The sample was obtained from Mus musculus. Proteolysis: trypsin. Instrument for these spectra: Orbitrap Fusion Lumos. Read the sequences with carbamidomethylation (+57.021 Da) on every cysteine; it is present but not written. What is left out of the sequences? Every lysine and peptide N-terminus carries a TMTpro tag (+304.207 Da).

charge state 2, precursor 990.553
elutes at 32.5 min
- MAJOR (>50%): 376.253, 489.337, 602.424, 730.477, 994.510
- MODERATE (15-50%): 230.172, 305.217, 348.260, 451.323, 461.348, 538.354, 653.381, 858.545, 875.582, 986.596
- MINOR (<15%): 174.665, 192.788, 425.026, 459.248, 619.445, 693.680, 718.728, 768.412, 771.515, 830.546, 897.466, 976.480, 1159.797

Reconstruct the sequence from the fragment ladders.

Precursor (2+) at m/z 990.553: neutral mass 1979.091 Da.

For the y series, read from the C-terminus and start from water plus a proton (19.018):
y1 451.323: +432.305 = K(+304.21)
y2 538.354: +87.031 = S
y3 653.381: +115.027 = D
y4 768.412: +115.031 = D
y5 897.466: +129.054 = E
y6 994.510: +97.044 = P
From the end of the y ladder to the whole peptide (MH+): 985.59 = unidentified residues

The b series is read from the N-terminus and starts from a proton (1.007):
b1 376.253: +375.246 = A with the terminal +304.21
b2 489.337: +113.084 = L/I
b3 602.424: +113.087 = L/I
b4 730.477: +128.053 = Q
b5 858.545: +128.068 = Q
b6 986.596: +128.051 = Q

ALLQQQPEDDSK, calculated mass 1979.082 Da, is the peptide that was matched. The steps do not tell L from I, so the letters chosen there are not shown by the ladders.

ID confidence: secure
Ion assignments: 451.323 y1, 538.354 y2, 653.381 y3, 768.412 y4, 897.466 y5, 994.510 y6, 376.253 b1, 489.337 b2, 602.424 b3, 730.477 b4, 858.545 b5, 986.596 b6, 976.480 y6-H2O, 348.260 a1, 461.348 a2, 830.546 a5, 305.217 whole tag